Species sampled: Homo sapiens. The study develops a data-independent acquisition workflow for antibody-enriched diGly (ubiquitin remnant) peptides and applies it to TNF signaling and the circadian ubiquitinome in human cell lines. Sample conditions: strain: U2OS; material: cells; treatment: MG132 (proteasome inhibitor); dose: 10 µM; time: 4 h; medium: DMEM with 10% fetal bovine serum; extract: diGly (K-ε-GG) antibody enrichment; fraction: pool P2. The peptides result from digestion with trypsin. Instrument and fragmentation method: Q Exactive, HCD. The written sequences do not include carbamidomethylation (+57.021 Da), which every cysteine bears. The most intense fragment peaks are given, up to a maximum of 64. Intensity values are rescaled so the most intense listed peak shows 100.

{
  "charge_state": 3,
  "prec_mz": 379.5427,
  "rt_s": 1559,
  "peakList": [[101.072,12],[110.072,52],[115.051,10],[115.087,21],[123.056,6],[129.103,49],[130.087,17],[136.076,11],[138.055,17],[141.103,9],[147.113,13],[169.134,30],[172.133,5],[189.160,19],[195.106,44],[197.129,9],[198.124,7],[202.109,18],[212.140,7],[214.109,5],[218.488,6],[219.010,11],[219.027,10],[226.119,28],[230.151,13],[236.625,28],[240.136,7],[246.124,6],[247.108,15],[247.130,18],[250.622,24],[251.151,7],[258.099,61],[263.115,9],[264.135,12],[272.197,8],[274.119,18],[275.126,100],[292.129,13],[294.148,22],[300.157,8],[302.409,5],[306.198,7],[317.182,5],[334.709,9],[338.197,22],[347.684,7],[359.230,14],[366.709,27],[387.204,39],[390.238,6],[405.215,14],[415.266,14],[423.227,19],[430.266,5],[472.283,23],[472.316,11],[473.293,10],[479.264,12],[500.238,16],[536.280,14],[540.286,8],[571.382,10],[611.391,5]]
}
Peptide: QYIPVK[+114.0429]M[+15.9949]K, almost certain, 99%
Molecular formula: C51H85N13O14S
Theoretical neutral mass: 1135.6060 Da
Precursor error: +0.3 ppm
Backbone bonds with an ion: 4 of 7
Protein match: GPI-anchor transamidase component PIGU (PIGU, Q9H490)
Observed mass: 1135.606 Da
Ions assigned:
101.072  a1+
129.103  y1-H2O+
130.087  y1-NH3+
136.076  Imm-Y
147.113  y1+
230.151  y2-CH4SO+
264.135  a2+
274.119  b2-H2O+
292.129  b2+
294.148  y2+
334.709  y5-CH4SO++
366.709  y5++
387.204  b3-H2O+
405.215  b3+